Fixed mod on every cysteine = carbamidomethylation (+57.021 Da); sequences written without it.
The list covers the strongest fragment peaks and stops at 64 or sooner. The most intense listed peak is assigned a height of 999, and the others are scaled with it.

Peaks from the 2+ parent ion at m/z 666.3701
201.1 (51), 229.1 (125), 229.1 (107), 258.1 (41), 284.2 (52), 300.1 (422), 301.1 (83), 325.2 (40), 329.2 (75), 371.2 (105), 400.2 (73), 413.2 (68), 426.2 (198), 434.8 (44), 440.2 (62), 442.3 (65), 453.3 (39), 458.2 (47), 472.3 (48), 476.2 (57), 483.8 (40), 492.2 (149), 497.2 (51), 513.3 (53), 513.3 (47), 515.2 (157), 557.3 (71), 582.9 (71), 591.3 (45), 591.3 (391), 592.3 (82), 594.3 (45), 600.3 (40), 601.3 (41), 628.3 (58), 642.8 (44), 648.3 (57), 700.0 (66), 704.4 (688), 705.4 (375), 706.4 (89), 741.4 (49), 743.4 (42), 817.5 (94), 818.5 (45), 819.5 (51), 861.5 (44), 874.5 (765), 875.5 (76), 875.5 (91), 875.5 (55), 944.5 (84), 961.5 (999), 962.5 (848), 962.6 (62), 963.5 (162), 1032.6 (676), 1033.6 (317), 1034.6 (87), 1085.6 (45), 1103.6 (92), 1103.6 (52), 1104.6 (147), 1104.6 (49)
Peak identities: 329.2 y3 +GPR | 492.2 y4 +Y | 591.3 y5 +V | 704.4 y6 +I | 817.5 y7 +I | 874.5 y8 +G | 961.5 y9 +S | 1032.6 y10 +A | 1103.6 y11 +A | 229.1 b2 +DL | 300.1 b3 +A | 371.2 b4 +A | 458.2 b5 +S | 515.2 b6 +G | 628.3 b7 +I | 741.4 b8 +I | 944.5 y9-NH3 | 1085.6 y11-H2O | 440.2 b5-H2O | 497.2 b6-H2O | 201.1 a2 | 592.3 y5 iso1 | 705.4 y6 iso1 | 818.5 y7 iso1 | 875.5 y8 iso1 | 1033.6 y10 iso1
Plausible peptides:
1. DLAASGIIVYGPR | 0.99
Modified residues: none
Matched intensity: 65%
Bonds covered: 9 of 12
Protein: Sedoheptulose-1,7-bisphosphatase, chloroplastic (SBP, A3QSS1)
Position in protein: 276-288
Measured neutral mass: 1330.726 Da
Residues whose order the peaks leave open: D1-L2, G11-R13

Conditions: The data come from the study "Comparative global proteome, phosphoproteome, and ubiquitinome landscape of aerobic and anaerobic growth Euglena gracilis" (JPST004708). The biological source of the sample is Euglena gracilis. Enzyme: trypsin. Fragment masses are of low resolution, good to about 0.5 m/z.